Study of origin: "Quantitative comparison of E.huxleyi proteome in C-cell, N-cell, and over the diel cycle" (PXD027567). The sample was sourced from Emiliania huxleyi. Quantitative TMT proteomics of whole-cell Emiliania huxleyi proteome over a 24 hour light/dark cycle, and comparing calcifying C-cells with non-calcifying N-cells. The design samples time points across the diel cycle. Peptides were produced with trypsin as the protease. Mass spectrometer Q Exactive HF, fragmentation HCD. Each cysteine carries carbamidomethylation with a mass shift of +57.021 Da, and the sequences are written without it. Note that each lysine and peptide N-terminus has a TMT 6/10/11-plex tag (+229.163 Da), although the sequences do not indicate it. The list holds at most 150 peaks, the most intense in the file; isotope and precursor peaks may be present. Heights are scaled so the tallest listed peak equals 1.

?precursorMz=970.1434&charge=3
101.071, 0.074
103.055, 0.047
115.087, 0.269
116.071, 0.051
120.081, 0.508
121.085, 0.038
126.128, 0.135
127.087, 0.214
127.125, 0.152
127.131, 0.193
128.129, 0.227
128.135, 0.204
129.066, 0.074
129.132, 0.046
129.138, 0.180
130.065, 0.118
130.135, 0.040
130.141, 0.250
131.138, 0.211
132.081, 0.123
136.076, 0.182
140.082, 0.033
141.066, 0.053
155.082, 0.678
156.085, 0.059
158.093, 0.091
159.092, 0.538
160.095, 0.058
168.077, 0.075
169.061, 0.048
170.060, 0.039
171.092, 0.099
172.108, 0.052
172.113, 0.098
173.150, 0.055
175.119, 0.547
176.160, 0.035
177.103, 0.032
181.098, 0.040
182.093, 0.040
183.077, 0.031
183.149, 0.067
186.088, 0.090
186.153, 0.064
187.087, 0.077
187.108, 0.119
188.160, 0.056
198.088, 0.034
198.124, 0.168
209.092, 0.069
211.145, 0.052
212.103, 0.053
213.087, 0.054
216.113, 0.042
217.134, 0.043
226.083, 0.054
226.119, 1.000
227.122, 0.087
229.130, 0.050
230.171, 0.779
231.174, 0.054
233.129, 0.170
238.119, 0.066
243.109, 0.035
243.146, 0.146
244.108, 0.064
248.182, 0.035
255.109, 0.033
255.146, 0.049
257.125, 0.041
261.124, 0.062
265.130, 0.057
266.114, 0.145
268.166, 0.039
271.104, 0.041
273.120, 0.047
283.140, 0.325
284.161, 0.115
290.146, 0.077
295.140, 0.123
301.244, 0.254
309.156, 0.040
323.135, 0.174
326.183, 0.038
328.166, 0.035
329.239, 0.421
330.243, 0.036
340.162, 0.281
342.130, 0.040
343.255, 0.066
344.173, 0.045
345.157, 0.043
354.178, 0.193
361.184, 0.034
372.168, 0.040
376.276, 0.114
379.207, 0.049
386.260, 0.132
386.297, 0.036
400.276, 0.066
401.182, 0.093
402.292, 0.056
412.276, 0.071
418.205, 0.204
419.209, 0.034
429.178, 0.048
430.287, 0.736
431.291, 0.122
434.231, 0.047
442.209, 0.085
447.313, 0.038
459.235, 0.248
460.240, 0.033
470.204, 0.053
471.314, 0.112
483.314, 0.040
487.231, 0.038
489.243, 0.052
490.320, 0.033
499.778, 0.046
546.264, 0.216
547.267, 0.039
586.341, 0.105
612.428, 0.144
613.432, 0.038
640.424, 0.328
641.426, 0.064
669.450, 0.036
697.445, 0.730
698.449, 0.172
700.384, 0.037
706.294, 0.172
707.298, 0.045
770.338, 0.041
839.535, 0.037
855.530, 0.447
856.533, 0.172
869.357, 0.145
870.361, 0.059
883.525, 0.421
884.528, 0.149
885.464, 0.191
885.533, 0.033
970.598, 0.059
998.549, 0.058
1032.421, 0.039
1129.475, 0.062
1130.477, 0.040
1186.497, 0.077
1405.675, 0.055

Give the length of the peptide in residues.
The peptide has 26 residues.

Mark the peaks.
y1 +R	175.119
y2 +D	290.146
y3 +A	361.184
y3^2	181.098
y4 +G	418.205
y5 +A	489.243
y6 +G	546.264
y7 +C	706.294
y8 +Y	869.357
y9 +Y	1032.421
y10 +P	1129.475
y11 +G	1186.497
y15^2	770.338
b1 +V	329.239
b2 +T	430.287
b4 +PL	640.424
b5 +G	697.445
b6 +W	883.525
y1-17	158.093
y2-17	273.120
y4-17	401.182
b2-18	412.276
a1	301.244
a2	402.292
a4	612.428
a5	669.450
a6	855.530
PG-28 internal	127.087
GA internal	129.066
PG internal	155.082
PL-28 internal	183.149
QG internal	186.088
PQ-28 internal	198.124
PL internal	211.145
GW-28 internal	216.113
PQ internal	226.119
PY-28 internal	233.129
QGG internal	243.109
GW internal	244.108
GAQ internal	257.125
PY internal	261.124
PLG internal	268.166
PQG internal	283.140
PQGG internal	340.162
PGAQ internal	354.178
PQGGF internal	487.231
Q immonium	101.071
F immonium	120.081
Y immonium	136.076
W immonium	159.092
cleaved tag	230.171
reporter	126.128
reporter	127.125
reporter	127.131
reporter	128.129
reporter	128.135
reporter	129.132
reporter	129.138
reporter	130.135
reporter	130.141
reporter	131.138
F immonium+i	121.085
PG internal+i	156.085
W immonium+i	160.095
PQ internal+i	227.122
cleaved tag+i	231.174
b1+i	330.243
y4+i	419.209
b2+i	431.291
y6+i	547.267
a4+i	613.432
b4+i	641.426
b5+i	698.449
y7+i	707.298
a6+i	856.533
y8+i	870.361
b6+i	884.528
b6+2i	885.533
y10+i	1130.477

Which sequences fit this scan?
VTPLGWPQGGFPGAQGPYYCGAGADR (prob. 99%)

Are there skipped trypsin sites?
None present.

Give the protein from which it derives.
Glutamine synthetase (GLN4, R1DWQ0), residues 170 to 195; the same sequence is also encoded elsewhere (other genes: 1).